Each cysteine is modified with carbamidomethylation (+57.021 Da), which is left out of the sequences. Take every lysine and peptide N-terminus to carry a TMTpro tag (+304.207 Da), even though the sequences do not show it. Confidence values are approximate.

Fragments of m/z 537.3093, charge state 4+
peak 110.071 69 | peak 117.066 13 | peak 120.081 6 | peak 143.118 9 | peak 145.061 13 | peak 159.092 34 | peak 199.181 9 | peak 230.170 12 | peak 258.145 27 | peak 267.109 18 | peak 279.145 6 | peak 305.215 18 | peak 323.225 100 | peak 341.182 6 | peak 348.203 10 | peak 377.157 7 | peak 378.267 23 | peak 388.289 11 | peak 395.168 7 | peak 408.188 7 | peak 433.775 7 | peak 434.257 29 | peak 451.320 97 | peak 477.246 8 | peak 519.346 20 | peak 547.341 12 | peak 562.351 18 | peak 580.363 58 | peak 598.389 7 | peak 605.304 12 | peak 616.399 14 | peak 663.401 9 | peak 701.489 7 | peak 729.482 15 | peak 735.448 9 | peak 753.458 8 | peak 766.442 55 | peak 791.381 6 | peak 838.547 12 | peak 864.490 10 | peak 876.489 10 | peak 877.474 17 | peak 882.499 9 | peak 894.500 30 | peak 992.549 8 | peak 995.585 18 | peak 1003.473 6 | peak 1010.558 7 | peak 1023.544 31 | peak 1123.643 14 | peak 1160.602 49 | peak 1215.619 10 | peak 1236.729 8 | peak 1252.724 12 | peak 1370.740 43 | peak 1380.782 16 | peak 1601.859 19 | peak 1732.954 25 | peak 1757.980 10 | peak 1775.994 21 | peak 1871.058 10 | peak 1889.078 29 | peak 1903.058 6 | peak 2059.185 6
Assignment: SGIITPIHEQWEK (prob. 98%)
Modified residues: only the fixed ones | Formula: C86[13C]14H158N20[15N]4O27 | Theoretical neutral mass: 2145.2079 Da | Mass error: +0.1 ppm | Cleavages seen: 8 of 12 | Measured neutral mass: 2145.208 Da | Residues whose order the peaks leave open: S1-I3, I4-T5, P6-I7
Marked peaks:
110.071  imm(H)
159.092  imm(W)
267.109  int HE
305.215  intact tag
348.203  int PIH
377.157  int HEQ-H2O
395.168  int HEQ
451.320  y(1)
477.246  int PIHE
562.351  b(3)
580.363  y(2)
605.304  int PIHEQ
766.442  y(3)
791.381  int PIHEQW
876.489  y(4)-H2O
877.474  y(4)-NH3
894.500  y(4)
1023.544  y(5)
1160.602  y(6)
1252.724  b(9)
1370.740  y(8)
1380.782  b(10)

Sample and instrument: The sample under study is from Rattus norvegicus. Sample conditions: material: hippocampus; time: young adult (8 weeks old at start); tmt mix: ethanol gavage and water gavage rats; fraction: 6. Digestion: trypsin. MS/MS acquired on Q Exactive HF.